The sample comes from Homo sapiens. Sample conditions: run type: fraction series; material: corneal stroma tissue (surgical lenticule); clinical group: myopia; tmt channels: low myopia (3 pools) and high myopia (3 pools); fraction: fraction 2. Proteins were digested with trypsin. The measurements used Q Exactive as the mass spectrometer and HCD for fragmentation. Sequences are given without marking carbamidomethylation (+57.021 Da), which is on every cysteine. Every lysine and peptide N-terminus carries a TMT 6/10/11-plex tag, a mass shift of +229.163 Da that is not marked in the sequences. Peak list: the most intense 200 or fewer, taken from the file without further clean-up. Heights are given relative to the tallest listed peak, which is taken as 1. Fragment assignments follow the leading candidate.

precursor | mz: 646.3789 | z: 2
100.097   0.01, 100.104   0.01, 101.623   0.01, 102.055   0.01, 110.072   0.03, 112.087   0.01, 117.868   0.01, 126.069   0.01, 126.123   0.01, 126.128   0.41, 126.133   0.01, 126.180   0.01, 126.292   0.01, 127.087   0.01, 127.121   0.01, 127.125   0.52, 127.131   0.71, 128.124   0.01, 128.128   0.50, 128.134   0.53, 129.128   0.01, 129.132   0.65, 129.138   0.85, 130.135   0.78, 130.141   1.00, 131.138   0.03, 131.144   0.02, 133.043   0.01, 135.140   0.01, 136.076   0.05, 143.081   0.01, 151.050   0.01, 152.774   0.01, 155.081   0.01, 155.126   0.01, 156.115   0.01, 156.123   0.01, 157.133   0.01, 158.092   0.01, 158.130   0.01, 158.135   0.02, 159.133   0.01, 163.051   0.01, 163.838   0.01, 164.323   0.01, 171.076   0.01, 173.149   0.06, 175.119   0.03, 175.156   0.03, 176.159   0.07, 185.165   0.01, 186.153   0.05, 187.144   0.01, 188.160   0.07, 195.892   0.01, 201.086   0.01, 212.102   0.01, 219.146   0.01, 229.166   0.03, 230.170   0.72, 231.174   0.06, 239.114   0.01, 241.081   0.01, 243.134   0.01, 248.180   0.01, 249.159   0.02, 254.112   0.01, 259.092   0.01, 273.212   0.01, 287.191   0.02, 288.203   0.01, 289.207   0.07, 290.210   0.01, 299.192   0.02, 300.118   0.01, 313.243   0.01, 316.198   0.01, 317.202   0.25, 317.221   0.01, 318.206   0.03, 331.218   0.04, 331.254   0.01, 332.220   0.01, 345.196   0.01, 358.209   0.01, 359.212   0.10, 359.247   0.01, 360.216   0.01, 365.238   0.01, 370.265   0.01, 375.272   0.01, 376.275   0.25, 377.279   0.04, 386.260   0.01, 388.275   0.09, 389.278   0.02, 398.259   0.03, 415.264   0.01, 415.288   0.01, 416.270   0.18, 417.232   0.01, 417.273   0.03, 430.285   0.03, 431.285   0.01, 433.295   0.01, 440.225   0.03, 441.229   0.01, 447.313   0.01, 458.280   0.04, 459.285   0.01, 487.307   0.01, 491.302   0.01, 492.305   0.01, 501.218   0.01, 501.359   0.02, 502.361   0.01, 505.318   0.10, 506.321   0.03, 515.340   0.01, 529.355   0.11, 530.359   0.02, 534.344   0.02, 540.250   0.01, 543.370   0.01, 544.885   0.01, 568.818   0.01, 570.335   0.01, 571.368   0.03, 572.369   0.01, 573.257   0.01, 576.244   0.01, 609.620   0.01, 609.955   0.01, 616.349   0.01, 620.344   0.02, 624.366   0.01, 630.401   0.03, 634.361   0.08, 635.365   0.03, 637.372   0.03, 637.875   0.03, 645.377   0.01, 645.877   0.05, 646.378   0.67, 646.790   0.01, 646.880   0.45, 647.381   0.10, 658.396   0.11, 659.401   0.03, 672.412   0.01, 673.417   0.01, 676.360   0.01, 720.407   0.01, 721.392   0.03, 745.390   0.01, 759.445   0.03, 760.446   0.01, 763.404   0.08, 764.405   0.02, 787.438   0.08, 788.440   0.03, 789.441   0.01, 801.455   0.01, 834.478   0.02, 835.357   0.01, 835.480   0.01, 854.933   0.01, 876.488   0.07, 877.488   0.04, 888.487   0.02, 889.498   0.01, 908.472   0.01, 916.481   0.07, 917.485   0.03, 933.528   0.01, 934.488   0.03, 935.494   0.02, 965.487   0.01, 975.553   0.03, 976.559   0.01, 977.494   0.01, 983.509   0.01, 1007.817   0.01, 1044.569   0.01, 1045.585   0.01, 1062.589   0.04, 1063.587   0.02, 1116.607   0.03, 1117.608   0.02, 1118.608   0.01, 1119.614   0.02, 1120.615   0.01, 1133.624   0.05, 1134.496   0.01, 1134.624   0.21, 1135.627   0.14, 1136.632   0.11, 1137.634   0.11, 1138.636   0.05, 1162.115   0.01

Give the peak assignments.
- 376.275: y1 +K
- 505.318: y2 +E
- 634.361: y3 +E
- 763.404: y4 +E
- 876.488: y5 +L
- 975.553: y6 +V
- 317.202: b1 +S
- 416.270: b2 +V
- 529.355: b3 +L
- 658.396: b4 +E
- 787.438: b5 +E
- 916.481: b6 +E
- 359.247: y1-NH3
- 487.307: y2-H2O
- 616.349: y3-H2O
- 745.390: y4-H2O
- 398.259: b2-H2O
- 289.207: a1
- 388.275: a2
- 501.359: a3
- 630.401: a4
- 759.445: a5
- 888.487: a6
- 637.372: precursor-H2O++
- 646.378: precursor++
- 241.081: EE-H2O internal
- 243.134: LE internal
- 259.092: EE internal
- 501.218: LEEE internal
- 102.055: imm E
- 230.170: intact tag
- 126.123: reporter ion
- 126.128: reporter ion
- 126.133: reporter ion
- 127.121: reporter ion
- 127.125: reporter ion
- 127.131: reporter ion
- 128.124: reporter ion
- 128.128: reporter ion
- 128.134: reporter ion
- 129.128: reporter ion
- 129.132: reporter ion
- 129.138: reporter ion
- 130.135: reporter ion
- 130.141: reporter ion
- 131.138: reporter ion
- 131.144: reporter ion
- 231.174: intact tag M+1
- 290.210: a1 M+1
- 318.206: b1 M+1
- 377.279: y1 M+1
- 389.278: a2 M+1
- 417.273: b2 M+1
- 502.361: a3 M+1
- 506.321: y2 M+1
- 530.359: b3 M+1
- 635.365: y3 M+1
- 637.875: precursor-H2O++ M+1
- 646.880: precursor++ M+1
- 647.381: precursor++ M+2
- 659.401: b4 M+1
- 760.446: a5 M+1
- 764.405: y4 M+1
- 788.440: b5 M+1
- 789.441: b5 M+2
- 877.488: y5 M+1
- 889.498: a6 M+1
- 917.485: b6 M+1
- 976.559: y6 M+1

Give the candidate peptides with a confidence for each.
- SVLEEEK	99%

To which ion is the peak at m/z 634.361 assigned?
The ion y3 gives the peak at m/z 634.361; it corresponds to the last 3 residues (EEK), charge 1+.

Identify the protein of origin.
Myocilin (MYOC, Q99972), residues 150 to 156.